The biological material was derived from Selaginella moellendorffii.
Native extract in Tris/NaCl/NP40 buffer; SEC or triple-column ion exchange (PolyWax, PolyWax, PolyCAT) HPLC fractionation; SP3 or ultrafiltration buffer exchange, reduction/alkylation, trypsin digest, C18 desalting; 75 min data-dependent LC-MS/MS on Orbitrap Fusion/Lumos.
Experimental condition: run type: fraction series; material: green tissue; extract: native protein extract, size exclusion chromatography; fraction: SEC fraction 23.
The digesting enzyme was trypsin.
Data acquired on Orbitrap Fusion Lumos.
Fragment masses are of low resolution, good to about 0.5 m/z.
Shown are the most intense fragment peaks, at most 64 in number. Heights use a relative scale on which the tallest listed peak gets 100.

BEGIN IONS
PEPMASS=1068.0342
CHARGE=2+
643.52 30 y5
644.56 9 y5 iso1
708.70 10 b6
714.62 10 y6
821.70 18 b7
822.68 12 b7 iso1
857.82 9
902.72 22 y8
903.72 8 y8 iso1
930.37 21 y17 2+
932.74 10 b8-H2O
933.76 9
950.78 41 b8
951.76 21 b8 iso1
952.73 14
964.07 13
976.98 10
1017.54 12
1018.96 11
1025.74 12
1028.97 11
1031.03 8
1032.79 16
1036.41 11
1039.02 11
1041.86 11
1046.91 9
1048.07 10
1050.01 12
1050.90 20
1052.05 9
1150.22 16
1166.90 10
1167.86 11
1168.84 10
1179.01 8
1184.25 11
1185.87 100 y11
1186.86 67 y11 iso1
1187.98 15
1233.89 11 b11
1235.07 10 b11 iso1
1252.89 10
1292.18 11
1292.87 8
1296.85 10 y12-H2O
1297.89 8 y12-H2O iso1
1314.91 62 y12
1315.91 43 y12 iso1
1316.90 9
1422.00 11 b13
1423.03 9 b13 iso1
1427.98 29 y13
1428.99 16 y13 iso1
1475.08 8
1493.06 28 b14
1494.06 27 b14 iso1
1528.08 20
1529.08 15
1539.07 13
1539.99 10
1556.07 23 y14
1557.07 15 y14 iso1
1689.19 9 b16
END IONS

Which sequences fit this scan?
YLFGVQIEPADGMAPVWNK
Est. probability: 99%